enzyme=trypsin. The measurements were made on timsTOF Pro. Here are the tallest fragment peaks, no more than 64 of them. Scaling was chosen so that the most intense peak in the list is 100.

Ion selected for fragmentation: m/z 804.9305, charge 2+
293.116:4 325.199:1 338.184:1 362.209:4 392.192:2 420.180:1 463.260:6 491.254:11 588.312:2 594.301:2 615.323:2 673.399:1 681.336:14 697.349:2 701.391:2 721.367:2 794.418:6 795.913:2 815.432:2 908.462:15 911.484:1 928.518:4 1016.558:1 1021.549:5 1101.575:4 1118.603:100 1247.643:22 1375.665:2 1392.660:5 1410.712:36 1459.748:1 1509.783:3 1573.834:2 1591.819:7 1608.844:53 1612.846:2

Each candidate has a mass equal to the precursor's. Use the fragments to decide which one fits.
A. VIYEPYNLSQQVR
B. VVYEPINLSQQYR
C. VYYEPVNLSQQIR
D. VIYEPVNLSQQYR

B (VVYEPINLSQQYR).

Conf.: almost certain, 99%
What each peak is:
338.18	y(2)
594.30	y(4)
681.34	y(5)
794.42	y(6)
908.46	y(7)
1021.55	y(8)
1118.60	y(9)
1247.64	y(10)
1410.71	y(11)
1509.78	y(12)
362.21	b(3)
491.25	b(4)
588.31	b(5)
701.39	b(6)
815.43	b(7)
928.52	b(8)
1101.58	y(9)-NH3
615.32	y(10)-H2O 2+
697.35	y(11)-NH3 2+
911.48	b(8)-NH3
463.26	a(4)
673.40	a(6)
795.91	parent-H2O 2+
1608.84	parent
293.12	YE internal